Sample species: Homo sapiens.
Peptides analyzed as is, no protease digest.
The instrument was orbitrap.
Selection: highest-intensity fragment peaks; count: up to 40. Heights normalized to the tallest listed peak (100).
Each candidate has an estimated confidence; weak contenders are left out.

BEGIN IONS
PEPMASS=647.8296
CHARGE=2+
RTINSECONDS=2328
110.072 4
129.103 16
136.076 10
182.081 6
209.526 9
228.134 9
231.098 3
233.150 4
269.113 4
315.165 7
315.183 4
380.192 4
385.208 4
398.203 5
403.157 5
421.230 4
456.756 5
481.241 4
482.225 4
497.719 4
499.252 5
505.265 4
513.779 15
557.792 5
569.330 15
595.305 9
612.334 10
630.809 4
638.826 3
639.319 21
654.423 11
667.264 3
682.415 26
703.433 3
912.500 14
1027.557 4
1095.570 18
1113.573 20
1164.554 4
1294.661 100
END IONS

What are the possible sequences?
KRFHITENSY (0.99)

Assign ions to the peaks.
110.07 → immonium H
136.08 → immonium Y
182.08 → y1+
231.10 → internal-TE
269.11 → y2+
456.76 → b7++
481.24 → internal-HITE
505.27 → b8-NH3++
513.78 → b8++
569.33 → b4+
638.83 → precursor-H2O++
639.32 → precursor-NH3++
654.42 → a5+
682.42 → b5+
912.50 → b7+
1095.57 → b9-H2O+
1113.57 → b9+
1294.66 → precursor+

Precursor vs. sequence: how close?
Taking 647.8306 as the calculated m/z, the error equals -1.5 ppm.

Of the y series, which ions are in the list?
y1 and y2.

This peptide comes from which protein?
Zinc finger protein 100 (ZNF100, Q8IYN0), residues 224 to 233.